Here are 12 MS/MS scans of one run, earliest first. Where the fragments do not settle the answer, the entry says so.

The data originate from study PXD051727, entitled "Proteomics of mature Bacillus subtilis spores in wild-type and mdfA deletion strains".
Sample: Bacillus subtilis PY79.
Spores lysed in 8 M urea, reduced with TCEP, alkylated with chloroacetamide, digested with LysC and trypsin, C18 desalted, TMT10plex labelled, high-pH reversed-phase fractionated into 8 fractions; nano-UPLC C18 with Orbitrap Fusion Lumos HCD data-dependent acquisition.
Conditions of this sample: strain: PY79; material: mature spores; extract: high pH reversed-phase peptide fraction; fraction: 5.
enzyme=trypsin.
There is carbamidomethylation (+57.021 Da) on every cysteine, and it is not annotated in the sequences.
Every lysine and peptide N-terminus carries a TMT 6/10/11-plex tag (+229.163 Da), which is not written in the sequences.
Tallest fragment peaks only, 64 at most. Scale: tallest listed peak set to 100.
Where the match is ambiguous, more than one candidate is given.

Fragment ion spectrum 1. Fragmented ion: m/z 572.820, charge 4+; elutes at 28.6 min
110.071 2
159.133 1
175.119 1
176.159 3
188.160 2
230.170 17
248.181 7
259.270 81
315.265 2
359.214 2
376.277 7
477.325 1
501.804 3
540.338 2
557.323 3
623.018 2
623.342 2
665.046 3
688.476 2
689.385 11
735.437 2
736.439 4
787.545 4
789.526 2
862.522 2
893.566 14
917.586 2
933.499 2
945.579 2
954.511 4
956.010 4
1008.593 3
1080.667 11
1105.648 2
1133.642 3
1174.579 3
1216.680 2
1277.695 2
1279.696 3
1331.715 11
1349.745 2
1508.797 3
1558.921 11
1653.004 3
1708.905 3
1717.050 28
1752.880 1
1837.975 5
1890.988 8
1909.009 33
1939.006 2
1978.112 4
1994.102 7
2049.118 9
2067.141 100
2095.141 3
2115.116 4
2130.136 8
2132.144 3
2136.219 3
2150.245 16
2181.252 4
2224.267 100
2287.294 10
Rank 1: EKTGAGMM(+15.99)DCKK - 0.80; else EKTGAGM(+15.99)MDCKK - 0.10
Localization is not certain.
Species: Bacillus subtilis
What each peak is, taking the likeliest candidate: 230.17 cleaved tag, 893.57 y3, 376.28 y1, 501.80 b6++, 1279.70 y7-CH4SO, 1133.64 b7, 1508.80 y10-CH4SO, 1008.59 y4, 945.58 b5, 1105.65 a7, 917.59 a5, 688.48 a2, 359.21 b1, 1216.68 b8-CH4SO, 789.53 a3

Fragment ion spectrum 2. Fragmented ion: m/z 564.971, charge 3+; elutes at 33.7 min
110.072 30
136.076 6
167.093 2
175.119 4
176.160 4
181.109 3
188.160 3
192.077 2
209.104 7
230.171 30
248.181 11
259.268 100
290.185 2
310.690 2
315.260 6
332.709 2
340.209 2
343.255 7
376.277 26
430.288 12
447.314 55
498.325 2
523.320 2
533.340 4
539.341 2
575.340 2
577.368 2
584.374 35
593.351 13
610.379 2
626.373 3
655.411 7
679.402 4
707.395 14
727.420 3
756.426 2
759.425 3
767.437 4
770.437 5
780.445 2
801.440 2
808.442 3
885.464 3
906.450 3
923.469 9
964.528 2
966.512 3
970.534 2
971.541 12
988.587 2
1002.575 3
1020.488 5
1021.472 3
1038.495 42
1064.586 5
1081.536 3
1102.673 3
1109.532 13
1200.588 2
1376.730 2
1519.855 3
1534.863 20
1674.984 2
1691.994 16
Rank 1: LSYNTDDAHAK - 0.99
Matched intensity: 59%
Backbone bonds with an ion: 10 of 10
Species: Bacillus subtilis
Residues whose order the peaks leave open: none
What each peak is: 447.31 y2, 1038.50 b7, 584.37 y3, 110.07 H immonium, 230.17 cleaved tag, 376.28 y1, 707.40 b4, 1109.53 b8, 593.35 b3, 430.29 b2, 923.47 b6, 655.41 y4, 343.26 b1, 209.10 AH internal, 315.26 a1, 136.08 Y immonium, 770.44 y5, 1020.49 b7-H2O, 679.40 a4, 181.11 AH-CO internal, 1021.47 b7-NH3, 808.44 b5, 1081.54 a8, 885.46 y6, 906.45 b6-NH3, 575.34 b3-H2O, 780.45 a5

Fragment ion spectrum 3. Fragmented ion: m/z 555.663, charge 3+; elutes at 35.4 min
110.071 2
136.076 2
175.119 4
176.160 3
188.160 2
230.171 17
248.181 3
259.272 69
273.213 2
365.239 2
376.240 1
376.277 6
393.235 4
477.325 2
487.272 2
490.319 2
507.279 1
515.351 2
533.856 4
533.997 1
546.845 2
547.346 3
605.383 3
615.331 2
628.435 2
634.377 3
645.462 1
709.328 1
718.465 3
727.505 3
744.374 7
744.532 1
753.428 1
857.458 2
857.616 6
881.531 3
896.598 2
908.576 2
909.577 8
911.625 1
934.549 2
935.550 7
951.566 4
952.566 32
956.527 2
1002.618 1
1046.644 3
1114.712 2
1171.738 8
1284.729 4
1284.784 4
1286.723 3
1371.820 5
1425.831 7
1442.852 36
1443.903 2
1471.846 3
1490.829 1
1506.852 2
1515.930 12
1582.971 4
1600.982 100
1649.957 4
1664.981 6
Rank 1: SSM(+15.99)QEIVIKR - 0.90
Matched intensity: 15%
Backbone bonds with an ion: 5 of 9
Species: Bacillus subtilis
Residues whose order the peaks leave open: S1-M3, Q4-E5, I8-K9
What each peak is: 230.17 cleaved tag, 744.37 b5-CH4SO, 1664.98 p, 857.62 y5, 1284.78 y9-CH4SO, 175.12 y1, 727.51 y4-NH3, 615.33 b4-CH4SO, 628.44 y3-NH3, 1114.71 y7, 857.46 b6-CH4SO, 515.35 y2-NH3, 487.27 b3-CH4SO, 956.53 b7-CH4SO, 744.53 y4, 376.24 a2, 645.46 y3

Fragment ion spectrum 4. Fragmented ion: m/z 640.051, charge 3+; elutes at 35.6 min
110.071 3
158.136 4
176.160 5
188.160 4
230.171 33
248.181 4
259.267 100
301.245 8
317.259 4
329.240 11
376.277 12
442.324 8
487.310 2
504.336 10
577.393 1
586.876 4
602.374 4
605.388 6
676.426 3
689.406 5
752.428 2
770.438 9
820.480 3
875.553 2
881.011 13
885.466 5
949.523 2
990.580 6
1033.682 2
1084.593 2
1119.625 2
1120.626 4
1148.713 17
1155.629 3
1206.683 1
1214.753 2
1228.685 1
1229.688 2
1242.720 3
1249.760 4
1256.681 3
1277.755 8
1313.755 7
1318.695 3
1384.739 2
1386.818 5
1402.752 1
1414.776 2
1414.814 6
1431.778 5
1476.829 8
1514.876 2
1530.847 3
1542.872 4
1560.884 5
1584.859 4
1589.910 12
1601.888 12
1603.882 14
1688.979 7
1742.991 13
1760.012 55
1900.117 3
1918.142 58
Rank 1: VLYAKDEHQK - 0.99
Matched intensity: 45%
Backbone bonds with an ion: 9 of 9
Species: Bacillus subtilis
Residues whose order the peaks leave open: none
What each peak is: 1918.14 p, 230.17 cleaved tag, 1148.71 b6, 1589.91 y9, 376.28 y1, 329.24 b1, 504.34 y2, 770.44 y4, 1277.76 b7, 1476.83 y8, 442.32 b2, 301.25 a1, 1313.76 y7, 1414.81 b8, 605.39 b3, 1386.82 a8, 885.47 y5, 1542.87 b9, 1249.76 a7, 1242.72 y6, 676.43 b4, 110.07 H immonium, 487.31 y2-NH3, 1033.68 b5, 752.43 y4-H2O, 1514.88 a9, 577.39 a3

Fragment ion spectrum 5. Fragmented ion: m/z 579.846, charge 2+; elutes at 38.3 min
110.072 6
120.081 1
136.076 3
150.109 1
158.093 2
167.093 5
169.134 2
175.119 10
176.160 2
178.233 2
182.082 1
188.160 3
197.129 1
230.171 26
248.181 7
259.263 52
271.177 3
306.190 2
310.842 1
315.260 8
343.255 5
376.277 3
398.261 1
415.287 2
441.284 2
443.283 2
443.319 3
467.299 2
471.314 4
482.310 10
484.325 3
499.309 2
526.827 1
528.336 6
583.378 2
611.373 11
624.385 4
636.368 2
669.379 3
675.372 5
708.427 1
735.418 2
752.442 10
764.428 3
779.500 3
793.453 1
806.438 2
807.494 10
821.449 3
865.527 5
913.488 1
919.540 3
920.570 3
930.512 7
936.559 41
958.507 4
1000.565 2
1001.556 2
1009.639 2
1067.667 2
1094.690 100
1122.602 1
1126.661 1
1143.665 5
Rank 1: IQGM(+15.99)PVIR - 0.90
Matched intensity: 27%
Backbone bonds with an ion: 5 of 7
Species: Bacillus subtilis
Residues whose order the peaks leave open: P5-I7
What each peak is: 230.17 cleaved tag, 611.37 b4-CH4SO, 752.44 y7-CH4SO, 807.49 b6-CH4SO, 175.12 y1, 315.26 a1, 528.34 b3, 343.26 b1, 675.37 b4, 624.39 y6-CH4SO, 471.31 b2, 443.32 a2, 271.18 y2-NH3, 484.33 y4, 467.30 y4-NH3, 158.09 y1-NH3, 708.43 b5-CH4SO

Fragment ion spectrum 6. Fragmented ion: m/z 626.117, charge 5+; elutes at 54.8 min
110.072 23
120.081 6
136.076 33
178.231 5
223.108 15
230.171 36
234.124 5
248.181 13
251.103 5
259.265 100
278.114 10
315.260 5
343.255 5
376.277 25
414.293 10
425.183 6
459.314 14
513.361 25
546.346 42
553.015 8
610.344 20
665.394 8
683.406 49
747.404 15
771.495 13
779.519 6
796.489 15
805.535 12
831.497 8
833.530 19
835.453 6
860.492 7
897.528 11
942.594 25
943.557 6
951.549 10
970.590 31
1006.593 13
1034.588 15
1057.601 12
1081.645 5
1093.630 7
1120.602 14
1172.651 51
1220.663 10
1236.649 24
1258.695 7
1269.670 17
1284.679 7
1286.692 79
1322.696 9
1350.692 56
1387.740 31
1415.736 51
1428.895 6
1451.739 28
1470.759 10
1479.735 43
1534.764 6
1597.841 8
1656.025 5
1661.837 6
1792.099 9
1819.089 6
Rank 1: M(+15.99)KYHSNDEISYYNFLHSM(+15.99)K - 0.99
Matched intensity: 59%
Backbone bonds with an ion: 9 of 18
Residues whose order the peaks leave open: M1-Y3, S5-D7, S10-F14, S17-M18
What each peak is: 1286.69 b7-CH4SO, 1350.69 b7, 1415.74 b8-CH4SO, 683.41 y4-CH4SO, 1479.74 b8, 546.35 y3-CH4SO, 230.17 cleaved tag, 136.08 Y immonium, 970.59 b4-CH4SO, 1451.74 a8, 376.28 y1, 110.07 H immonium, 610.34 y3, 833.53 b3-CH4SO, 1034.59 b4, 796.49 y5-CH4SO, 747.40 y4, 459.31 y2-CH4SO, 1006.59 a4, 1057.60 y7-CH4SO, 897.53 b3, 1220.66 y8-CH4SO, 1470.76 y10-CH4SO, 1322.70 a7, 860.49 y5, 425.18 YNF internal, 1661.84 b10-H2O, 943.56 y6-CH4SO, 120.08 F immonium, 1534.76 y10

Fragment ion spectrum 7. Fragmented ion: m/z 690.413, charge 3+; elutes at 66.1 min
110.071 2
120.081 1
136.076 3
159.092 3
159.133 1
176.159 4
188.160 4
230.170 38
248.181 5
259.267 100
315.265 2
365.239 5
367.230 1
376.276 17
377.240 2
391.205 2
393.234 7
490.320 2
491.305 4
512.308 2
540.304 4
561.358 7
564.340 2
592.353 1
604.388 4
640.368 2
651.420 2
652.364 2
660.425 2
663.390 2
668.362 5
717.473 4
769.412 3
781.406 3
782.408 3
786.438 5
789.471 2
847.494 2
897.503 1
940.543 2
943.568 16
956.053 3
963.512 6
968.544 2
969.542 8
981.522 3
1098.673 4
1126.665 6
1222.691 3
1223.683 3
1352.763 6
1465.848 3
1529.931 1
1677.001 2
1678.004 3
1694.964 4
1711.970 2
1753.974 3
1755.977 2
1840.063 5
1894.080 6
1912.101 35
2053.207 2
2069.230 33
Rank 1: YFQTKPELLDK - 0.99
Matched intensity: 41%
Backbone bonds with an ion: 9 of 10
Species: Bacillus subtilis
Residues whose order the peaks leave open: P6-E7
What each peak is: 230.17 cleaved tag, 2069.23 p, 376.28 y1, 943.57 y6, 393.23 b1, 1126.67 b5, 1352.76 b7, 668.36 b3, 365.24 a1, 717.47 y4, 540.30 b2, 1098.67 a5, 604.39 y3, 491.31 y2, 769.41 b4, 1678.00 y10 isotope, 136.08 Y immonium, 1465.85 b8, 1677.00 y10, 640.37 a3, 512.31 a2, 120.08 F immonium, 1529.93 y9

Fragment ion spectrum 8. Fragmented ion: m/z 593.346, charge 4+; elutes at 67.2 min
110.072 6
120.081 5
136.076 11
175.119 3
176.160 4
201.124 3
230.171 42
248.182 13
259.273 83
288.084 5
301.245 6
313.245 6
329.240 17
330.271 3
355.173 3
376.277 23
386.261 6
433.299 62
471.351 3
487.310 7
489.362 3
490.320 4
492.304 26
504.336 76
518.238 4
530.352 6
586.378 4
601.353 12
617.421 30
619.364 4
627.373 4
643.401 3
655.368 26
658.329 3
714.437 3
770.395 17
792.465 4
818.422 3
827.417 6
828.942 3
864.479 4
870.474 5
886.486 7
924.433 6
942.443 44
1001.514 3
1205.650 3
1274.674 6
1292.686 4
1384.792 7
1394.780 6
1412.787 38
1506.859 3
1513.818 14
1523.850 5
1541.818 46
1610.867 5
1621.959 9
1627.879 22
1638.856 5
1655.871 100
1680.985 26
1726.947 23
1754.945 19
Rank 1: VYYNGDIKENVLAGK - 0.99
Matched intensity: 38%
Backbone bonds with an ion: 7 of 14
Species: Bacillus subtilis
Residues whose order the peaks leave open: N4-V11
What each peak is: 504.34 y3, 433.30 y2, 230.17 cleaved tag, 617.42 y4, 655.37 b3, 492.30 b2, 376.28 y1, 329.24 b1, 601.35 KEN internal, 136.08 Y immonium, 487.31 y3-NH3, 924.43 b6-NH3, 1394.78 b8-NH3, 301.25 a1, 627.37 a3, 586.38 DIK internal, 714.44 IKEN internal, 643.40 GDIK internal

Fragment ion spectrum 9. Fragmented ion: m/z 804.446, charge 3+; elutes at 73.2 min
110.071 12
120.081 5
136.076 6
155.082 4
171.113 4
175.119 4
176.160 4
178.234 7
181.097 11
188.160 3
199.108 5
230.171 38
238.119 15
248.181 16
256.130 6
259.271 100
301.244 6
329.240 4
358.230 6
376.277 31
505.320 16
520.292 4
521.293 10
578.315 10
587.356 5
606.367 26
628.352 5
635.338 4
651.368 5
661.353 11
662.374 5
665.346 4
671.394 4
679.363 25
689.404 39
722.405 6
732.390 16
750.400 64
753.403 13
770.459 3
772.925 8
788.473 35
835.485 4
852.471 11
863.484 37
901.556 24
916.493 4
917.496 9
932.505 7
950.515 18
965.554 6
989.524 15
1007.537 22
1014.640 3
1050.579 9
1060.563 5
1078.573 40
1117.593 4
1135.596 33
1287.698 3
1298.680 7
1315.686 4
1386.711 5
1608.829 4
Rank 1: GAYGTALSGAGPTILVM(+15.99)TEK - 0.99
Matched intensity: 73%
Backbone bonds with an ion: 16 of 19
Species: Bacillus subtilis
Residues whose order the peaks leave open: G1-A2, P12-I14
What each peak is: 750.40 b6, 1078.57 b10, 689.40 y4-CH4SO, 230.17 cleaved tag, 863.48 b7, 788.47 y5-CH4SO, 1135.60 b11, 376.28 y1, 606.37 y3, 679.36 b5, 901.56 y6-CH4SO, 1007.54 b9, 950.52 b8, 505.32 y2, 732.39 b6-H2O, 989.52 b9-H2O, 238.12 GPT-H2O internal, 753.40 y4, 661.35 b5-H2O, 181.10 PT-H2O internal, 852.47 y5, 521.29 b3, 578.32 b4, 1050.58 a10, 932.51 b8-H2O, 358.23 b2, 722.41 y12-H2O++, 256.13 GPT internal, 136.08 Y immonium, 965.55 y6, 651.37 a5, 199.11 PT internal, 1060.56 b10-H2O, 1315.69 b13-H2O, 155.08 GP internal, 171.11 PT-CO internal, 1117.59 b11-H2O, 835.49 a7, 1014.64 y7-CH4SO

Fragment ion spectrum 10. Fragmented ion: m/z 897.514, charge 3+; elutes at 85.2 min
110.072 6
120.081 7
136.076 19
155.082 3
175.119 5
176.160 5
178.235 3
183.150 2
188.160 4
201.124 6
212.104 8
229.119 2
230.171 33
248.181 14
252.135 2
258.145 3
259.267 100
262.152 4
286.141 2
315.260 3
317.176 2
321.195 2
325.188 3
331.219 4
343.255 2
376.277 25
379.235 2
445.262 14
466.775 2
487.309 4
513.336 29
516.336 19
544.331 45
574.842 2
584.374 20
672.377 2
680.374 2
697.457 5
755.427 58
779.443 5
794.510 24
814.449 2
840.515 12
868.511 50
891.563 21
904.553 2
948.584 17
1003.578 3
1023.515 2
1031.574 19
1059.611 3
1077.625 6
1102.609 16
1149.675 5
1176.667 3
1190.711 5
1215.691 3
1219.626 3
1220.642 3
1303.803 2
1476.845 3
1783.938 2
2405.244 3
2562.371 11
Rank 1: TNVPNIYAIGDIIEGPPLAHK - 0.99
Matched intensity: 70%
Backbone bonds with an ion: 18 of 20
Species: Bacillus subtilis
Residues whose order the peaks leave open: P4-N5, G10-D11
What each peak is: 755.43 b5, 868.51 b6, 544.33 b3, 230.17 cleaved tag, 513.34 y2, 376.28 y1, 794.51 y5, 891.56 y6, 584.37 y3, 1031.57 b7, 516.34 a3, 136.08 Y immonium, 948.58 y7, 1102.61 b8, 445.26 b2, 840.52 a6, 212.10 PN internal, 1077.63 y8, 110.07 H immonium, 201.12 DI-CO internal, 1190.71 y9, 697.46 y4, 331.22 b1, 155.08 GP internal, 325.19 PNI internal, 1215.69 b9, 1059.61 y8-H2O, 1003.58 a7, 286.14 IGD internal, 229.12 DI internal, 379.24 PPLA internal, 672.38 PNIYAI internal, 252.14 GPP internal, 1303.80 y10

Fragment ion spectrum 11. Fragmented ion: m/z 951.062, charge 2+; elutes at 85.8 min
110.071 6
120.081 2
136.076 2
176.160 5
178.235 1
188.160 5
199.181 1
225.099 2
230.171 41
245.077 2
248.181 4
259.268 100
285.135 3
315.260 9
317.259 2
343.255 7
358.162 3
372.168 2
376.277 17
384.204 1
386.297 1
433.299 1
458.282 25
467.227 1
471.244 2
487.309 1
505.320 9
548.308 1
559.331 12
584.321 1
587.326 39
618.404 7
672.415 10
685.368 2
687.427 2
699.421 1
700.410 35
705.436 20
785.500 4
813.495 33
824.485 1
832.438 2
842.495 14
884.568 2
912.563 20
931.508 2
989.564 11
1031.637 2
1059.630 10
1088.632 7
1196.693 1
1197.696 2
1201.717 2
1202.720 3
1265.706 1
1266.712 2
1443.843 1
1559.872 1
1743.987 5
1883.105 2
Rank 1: IDEIIVFHSLEK - 0.99
Matched intensity: 73%
Backbone bonds with an ion: 11 of 11
Species: Bacillus subtilis
Residues whose order the peaks leave open: none
What each peak is: 230.17 cleaved tag, 587.33 b3, 700.41 b4, 813.50 b5, 458.28 b2, 912.56 b6, 705.44 y4, 376.28 y1, 842.50 y5, 559.33 a3, 989.56 y6, 1059.63 b7, 672.42 a4, 315.26 a1, 505.32 y2, 343.26 b1, 1088.63 y7, 618.40 y3, 110.07 H immonium, 785.50 a5, 358.16 DEI internal, 1202.72 y8 isotope, 285.14 FH internal, 1201.72 y8, 471.24 DEII internal, 884.57 a6, 1197.70 b8 isotope, 120.08 F immonium, 1031.64 a7, 372.17 FHS internal, 687.43 y4-H2O, 225.10 HS internal, 245.08 DE internal, 1266.71 b9-H2O isotope, 824.49 y5-H2O, 1196.69 b8, 467.23 HSLE internal, 384.20 VFH internal, 487.31 y2-H2O, 1265.71 b9-H2O, 1443.84 y10

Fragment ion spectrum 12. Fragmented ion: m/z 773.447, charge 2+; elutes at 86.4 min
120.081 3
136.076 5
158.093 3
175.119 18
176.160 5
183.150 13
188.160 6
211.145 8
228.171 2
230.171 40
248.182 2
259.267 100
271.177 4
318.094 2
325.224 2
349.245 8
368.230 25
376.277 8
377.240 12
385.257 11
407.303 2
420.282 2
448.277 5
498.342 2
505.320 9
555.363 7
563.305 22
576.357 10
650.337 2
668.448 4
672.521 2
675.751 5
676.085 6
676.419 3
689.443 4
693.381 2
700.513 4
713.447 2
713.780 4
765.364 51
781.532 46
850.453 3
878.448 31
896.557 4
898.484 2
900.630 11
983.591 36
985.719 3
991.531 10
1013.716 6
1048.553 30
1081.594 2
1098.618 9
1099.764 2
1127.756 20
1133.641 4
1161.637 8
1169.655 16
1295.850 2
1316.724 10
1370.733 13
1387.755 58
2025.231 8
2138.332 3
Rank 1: FADSDLIGLPIR - 0.99
Matched intensity: 58%
Backbone bonds with an ion: 10 of 11
Species: Bacillus subtilis
Residues whose order the peaks leave open: P10-I11
What each peak is: 765.36 b5, 781.53 y7, 230.17 cleaved tag, 983.59 y9, 878.45 b6, 1048.55 b8, 368.23 y3-NH3, 563.31 b3, 175.12 y1, 1169.66 y11, 183.15 LP-CO internal, 377.24 b1, 385.26 y3, 991.53 b7, 1098.62 y10, 211.15 LP internal, 1161.64 b9, 349.25 a1, 555.36 y5, 448.28 b2, 1133.64 a9, 271.18 y2-NH3, 896.56 y8, 668.45 y6, 850.45 a6, 120.08 F immonium, 158.09 y1-NH3, 420.28 a2, 498.34 y4, 650.34 b4, 1081.59 y10-NH3, 318.09 DSD internal